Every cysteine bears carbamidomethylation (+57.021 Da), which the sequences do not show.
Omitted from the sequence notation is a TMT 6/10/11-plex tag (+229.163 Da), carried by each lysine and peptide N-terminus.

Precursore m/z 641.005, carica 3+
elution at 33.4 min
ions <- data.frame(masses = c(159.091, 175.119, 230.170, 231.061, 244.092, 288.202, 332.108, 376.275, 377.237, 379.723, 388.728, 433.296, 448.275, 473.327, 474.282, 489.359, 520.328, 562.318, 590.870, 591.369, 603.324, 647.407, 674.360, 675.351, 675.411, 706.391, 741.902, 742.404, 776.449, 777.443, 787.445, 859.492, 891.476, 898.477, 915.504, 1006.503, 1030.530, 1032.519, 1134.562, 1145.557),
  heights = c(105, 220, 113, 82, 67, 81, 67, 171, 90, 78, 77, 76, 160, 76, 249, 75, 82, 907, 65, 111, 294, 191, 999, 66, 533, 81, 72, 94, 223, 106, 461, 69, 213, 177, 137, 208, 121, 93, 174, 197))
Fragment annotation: 159.09 (W immonium) | 175.12 (y1) | 230.17 (whole tag) | 231.06 (internal-DD) | 244.09 (internal-DQ) | 288.20 (y2) | 332.11 (internal-TDD) | 377.24 (b1) | 448.28 (b2) | 474.28 (y3) | 562.32 (b3) | 603.32 (y4) | 674.36 (y5) | 776.45 (b5) | 787.45 (y6) | 891.48 (b6) | 898.48 (y7-NH3) | 915.50 (y7) | 1006.50 (b7) | 1030.53 (y8) | 1134.56 (b8) | 1145.56 (y9)
Peptide: FANLTDDQLAEWIR
Probability correct: 99%
PTMs: only the fixed ones
Matched intensity: 72%
Bond coverage: 12 of 13
Observed mass: 1919.993 Da

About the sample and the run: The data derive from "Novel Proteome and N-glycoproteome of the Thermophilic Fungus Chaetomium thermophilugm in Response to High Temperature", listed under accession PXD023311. Sample from Thermochaetoides thermophila. The study asks how the thermophilic fungus Chaetomium thermophilum adapts to high temperature. Mycelia grown for 3 days at the minimum, optimum and maximum growth temperatures (30, 50 and 55 °C) were compared by TMT-labelled quantitative proteomics and HILIC-enriched N-glycoproteomics. Sample conditions: strain: CGMCC 3.17990; material: mycelium; medium: CCM medium; time: 3 days growth; temperature: 30, 50 and 55 °C mixed in one TMT set; fraction: 2. The proteins underwent trypsin digestion. The instrument was Q Exactive Plus, and the fragmentation method was HCD.